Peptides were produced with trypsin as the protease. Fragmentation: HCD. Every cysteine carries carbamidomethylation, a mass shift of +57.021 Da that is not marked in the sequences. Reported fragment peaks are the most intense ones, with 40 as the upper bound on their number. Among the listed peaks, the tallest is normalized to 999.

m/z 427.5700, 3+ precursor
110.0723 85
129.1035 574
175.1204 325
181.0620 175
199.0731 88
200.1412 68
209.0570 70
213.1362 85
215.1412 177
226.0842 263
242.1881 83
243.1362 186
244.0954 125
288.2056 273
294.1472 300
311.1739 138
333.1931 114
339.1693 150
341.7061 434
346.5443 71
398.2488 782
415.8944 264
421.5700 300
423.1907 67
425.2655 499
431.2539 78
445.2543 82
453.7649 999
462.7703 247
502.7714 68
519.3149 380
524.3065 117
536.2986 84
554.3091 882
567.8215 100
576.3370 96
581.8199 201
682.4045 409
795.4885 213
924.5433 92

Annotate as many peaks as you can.
175.1204	y1 +R
288.2056	y2 +I
425.2655	y3 +H
213.1362	y3++
554.3091	y4 +E
682.4045	y5 +K
341.7061	y5++
795.4885	y6 +L
398.2488	y6++
462.7703	y7++ +E
519.3149	y8++ +L
346.5443	y8+++
576.3370	y9++ +N
244.0954	b2 +EN
536.2986	y4-H2O
333.1931	y5-NH3++
453.7649	y7-H2O++
567.8215	y9-NH3++
226.0842	b2-H2O
339.1693	b3-H2O
421.5700	parent-H2O+++
215.1412	LE-CO internal
242.1881	LK internal
243.1362	LE internal
110.0723	imm. H

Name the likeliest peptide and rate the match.
ENLELKEHIR (confidence 90%)